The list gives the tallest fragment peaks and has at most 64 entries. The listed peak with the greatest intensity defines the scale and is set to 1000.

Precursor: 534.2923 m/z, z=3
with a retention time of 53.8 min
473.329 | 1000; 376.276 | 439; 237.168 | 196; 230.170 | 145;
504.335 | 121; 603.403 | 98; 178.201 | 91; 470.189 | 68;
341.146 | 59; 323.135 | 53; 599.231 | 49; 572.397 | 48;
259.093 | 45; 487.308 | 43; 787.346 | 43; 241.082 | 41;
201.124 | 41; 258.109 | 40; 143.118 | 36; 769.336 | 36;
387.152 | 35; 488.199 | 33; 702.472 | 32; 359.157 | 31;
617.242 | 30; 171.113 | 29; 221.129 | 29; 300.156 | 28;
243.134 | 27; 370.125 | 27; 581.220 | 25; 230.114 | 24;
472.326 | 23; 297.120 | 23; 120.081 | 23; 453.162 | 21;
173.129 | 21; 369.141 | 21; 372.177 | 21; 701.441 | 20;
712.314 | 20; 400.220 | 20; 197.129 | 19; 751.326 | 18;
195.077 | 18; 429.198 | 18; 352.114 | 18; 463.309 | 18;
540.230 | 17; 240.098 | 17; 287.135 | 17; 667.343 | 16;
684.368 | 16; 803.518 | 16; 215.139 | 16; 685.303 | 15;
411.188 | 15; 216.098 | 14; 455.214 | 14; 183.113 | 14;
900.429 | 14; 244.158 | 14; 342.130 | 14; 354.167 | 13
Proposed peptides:
  ETQEELGLEVPK(tmt) - 60%
  EQTEELGLEVPK(tmt) - 35%
The order of two neighbouring residues is in doubt.
Peaks accounted for (top candidate):
y1+	376.28
y2+	473.33
y2++	237.17
y3+	572.40
y4+	701.44
b3+	359.16
b4+	488.20
b5+	617.24
b7+	787.35
b8+	900.43
b3-H2O+	341.15
b3-NH3+	342.13
b4-H2O+	470.19
b5-H2O+	599.23
b6-H2O+	712.31
b7-H2O+	769.34
internal-LG-CO	143.12
internal-LG	171.11
internal-VP	197.13
internal-EL-CO	215.14
internal-TQ	230.11
internal-QE-H2O	240.10
internal-EE-H2O	241.08
internal-EL	243.13
internal-QE	258.11
internal-EE	259.09
internal-ELG	300.16
internal-EEL-H2O	354.17
internal-QEE-H2O	369.14
internal-EEL	372.18
internal-QEE	387.15
internal-EELG	429.20
cleaved tag	230.17

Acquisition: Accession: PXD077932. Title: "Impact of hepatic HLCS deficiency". The sample under study is from Mus musculus. The proteins were cleaved with trypsin. Acquired on Orbitrap Fusion Lumos with HCD.